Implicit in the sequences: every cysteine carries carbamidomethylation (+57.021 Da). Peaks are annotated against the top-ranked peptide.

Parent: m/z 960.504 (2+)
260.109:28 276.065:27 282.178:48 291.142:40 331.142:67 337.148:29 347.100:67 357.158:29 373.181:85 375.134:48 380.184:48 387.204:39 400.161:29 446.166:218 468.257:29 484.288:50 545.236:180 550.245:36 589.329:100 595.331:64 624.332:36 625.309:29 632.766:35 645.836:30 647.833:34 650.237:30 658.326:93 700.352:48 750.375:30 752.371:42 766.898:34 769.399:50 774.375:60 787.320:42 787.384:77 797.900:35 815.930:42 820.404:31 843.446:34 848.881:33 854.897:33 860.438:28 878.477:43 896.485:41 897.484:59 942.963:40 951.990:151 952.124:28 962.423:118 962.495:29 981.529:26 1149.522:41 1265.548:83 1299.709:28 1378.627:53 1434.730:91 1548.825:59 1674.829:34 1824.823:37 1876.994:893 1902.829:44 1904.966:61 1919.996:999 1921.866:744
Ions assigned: 484.288 = y4, 700.352 = y6 +SE, 896.485 = y8 +PV, 1434.730 = y12, 260.109 = b2 +VC, 752.371 = b6, 787.384 = b13 2+, 595.331 = y5-H2O, 878.477 = y8-H2O, 468.257 = b4-H2O, 645.836 = b11-NH3 2+, 951.990 = precursor-NH3 2+, 1919.996 = precursor
Assignment: VCLLHEK[Carbamyl]TPVSEHVTK - 0.35
Observed mass: 1918.993 Da

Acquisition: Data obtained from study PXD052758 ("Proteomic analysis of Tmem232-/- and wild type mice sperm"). Species sampled: Mus musculus. Sample details: material: sperm from caudal epididymis; time: 8 weeks old; multiplexed genotypes: Tmem232 knockout and wild type. The protease here was trypsin. Measurements were performed with timsTOF Pro as the instrument. Fragments with a clear isotope pattern were recalculated as singly charged ions.